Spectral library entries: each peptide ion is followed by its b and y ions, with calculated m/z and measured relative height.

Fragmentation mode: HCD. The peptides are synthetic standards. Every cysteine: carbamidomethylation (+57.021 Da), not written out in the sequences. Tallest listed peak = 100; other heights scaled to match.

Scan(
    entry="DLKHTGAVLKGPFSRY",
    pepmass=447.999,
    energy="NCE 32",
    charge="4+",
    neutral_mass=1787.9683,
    ms2={182.081: (100, "y1"), 229.118: (10, "b2"), 326.674: (5, "b6^2+"), 335.171: (32, "y5^2+"), 362.193: (8, "b7^2+"), 363.682: (14, "y6^2+"), 374.221: (7, "b11^3+"), 425.214: (18, "y3"), 427.730: (19, "y7^2+"), 478.261: (17, "y13^3+"), 484.272: (17, "y8^2+"), 494.272: (8, "b4"), 520.960: (15, "y14^3+"), 533.806: (9, "y9^2+"), 536.639: (10, "b15^3+"), 569.324: (7, "y10^2+"), 572.283: (41, "y4"), 597.835: (22, "y11^2+"), 609.354: (37, "b12^2+"), 648.359: (15, "y12^2+"), 669.336: (28, "y5"), 716.888: (13, "y13^2+"), 723.378: (8, "b7"), 726.357: (81, "y6"), 822.447: (9, "b8"), 854.452: (19, "y7")}
)

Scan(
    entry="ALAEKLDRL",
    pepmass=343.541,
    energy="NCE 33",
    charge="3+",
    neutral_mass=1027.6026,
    ms2={132.102: (1, "y1"), 185.128: (16, "b2"), 256.166: (1, "b3"), 288.203: (26, "y2"), 322.708: (15, "y5^2+"), 387.229: (3, "y6^2+"), 403.230: (55, "y3"), 422.748: (16, "y7^2+"), 479.290: (2, "y8^2+"), 516.314: (100, "y4"), 644.409: (63, "y5"), 773.452: (19, "y6"), 844.489: (10, "y7")}
)

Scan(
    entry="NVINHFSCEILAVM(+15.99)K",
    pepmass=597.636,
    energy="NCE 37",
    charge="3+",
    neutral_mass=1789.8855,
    ms2={147.113: (36, "y1"), 214.119: (60, "b2"), 294.148: (100, "y2"), 393.217: (45, "y3"), 464.254: (65, "y4"), 577.338: (61, "y5"), 690.422: (12, "y6"), 725.373: (11, "b6"), 812.405: (12, "b7"), 819.464: (8, "y7"), 1066.527: (15, "y9"), 1101.478: (27, "b9"), 1213.596: (8, "y10"), 1214.562: (8, "b10")}
)